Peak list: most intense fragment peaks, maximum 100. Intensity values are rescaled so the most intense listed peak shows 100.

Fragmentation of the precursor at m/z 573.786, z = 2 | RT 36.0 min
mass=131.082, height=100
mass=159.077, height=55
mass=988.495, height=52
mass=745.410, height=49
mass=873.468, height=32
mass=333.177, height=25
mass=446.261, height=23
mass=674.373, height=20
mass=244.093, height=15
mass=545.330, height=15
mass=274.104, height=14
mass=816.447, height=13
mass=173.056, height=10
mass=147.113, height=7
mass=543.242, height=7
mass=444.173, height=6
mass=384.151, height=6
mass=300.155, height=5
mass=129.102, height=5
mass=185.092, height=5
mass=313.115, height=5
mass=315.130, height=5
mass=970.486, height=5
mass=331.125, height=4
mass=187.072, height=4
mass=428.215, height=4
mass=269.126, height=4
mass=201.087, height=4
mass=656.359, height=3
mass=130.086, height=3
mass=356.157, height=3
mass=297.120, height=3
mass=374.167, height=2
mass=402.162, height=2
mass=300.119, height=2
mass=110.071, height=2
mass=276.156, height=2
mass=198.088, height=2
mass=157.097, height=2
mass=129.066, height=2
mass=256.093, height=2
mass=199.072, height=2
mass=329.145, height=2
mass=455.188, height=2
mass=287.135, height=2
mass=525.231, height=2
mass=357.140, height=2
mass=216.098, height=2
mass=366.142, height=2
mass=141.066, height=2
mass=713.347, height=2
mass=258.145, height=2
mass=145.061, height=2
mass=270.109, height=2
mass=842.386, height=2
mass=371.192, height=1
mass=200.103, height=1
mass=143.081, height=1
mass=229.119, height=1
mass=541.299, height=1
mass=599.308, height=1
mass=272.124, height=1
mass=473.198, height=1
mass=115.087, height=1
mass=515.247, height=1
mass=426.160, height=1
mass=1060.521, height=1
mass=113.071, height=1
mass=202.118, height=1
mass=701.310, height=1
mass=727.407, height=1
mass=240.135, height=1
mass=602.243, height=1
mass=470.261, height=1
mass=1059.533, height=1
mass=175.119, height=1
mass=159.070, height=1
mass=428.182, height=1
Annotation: y1 = 147.113, y2 = 276.156, y3 = 333.177, y4 = 446.261, y5 = 545.330, y6 = 674.373, y7 = 745.410, y8 = 816.447, y9 = 873.468, y10 = 988.495, y11 = 1059.533, b2 = 159.077, b3 = 274.104, b4 = 331.125, b5 = 402.162, b6 = 473.198, b7 = 602.243, b8 = 701.310, y1-18 = 129.102, y1-17 = 130.086, y2-18 = 258.145, y6-18 = 656.359, y10-18 = 970.486, b2-18 = 141.066, b3-18 = 256.093, b4-18 = 313.115, b5-18 = 384.151, b6-18 = 455.188, a2 = 131.082, a5 = 374.167, internal-AA-28 = 115.087, internal-GA = 129.066, internal-AA = 143.081, internal-DG-28 = 145.061, internal-DG = 173.056, internal-AD = 187.072, internal-GAA = 200.103, internal-AE = 201.087, internal-EV = 229.119, internal-ADG = 244.093, internal-AAE = 272.124, internal-AEV = 300.155, internal-ADGA = 315.130, internal-GAAE = 329.145, internal-AAEV = 371.192
Candidates, best first:
1. SADGAAEVIGEK: high, 99%
Formula: C47H79N13O20; From protein: Protein disulfide-isomerase (DARMORV10_C06P51610.1, A0A816QXG9)

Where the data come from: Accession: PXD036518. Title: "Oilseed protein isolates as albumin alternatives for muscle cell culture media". Proteins were digested with trypsin. The measurements used Orbitrap Exploris 480 as the mass spectrometer and HCD for fragmentation.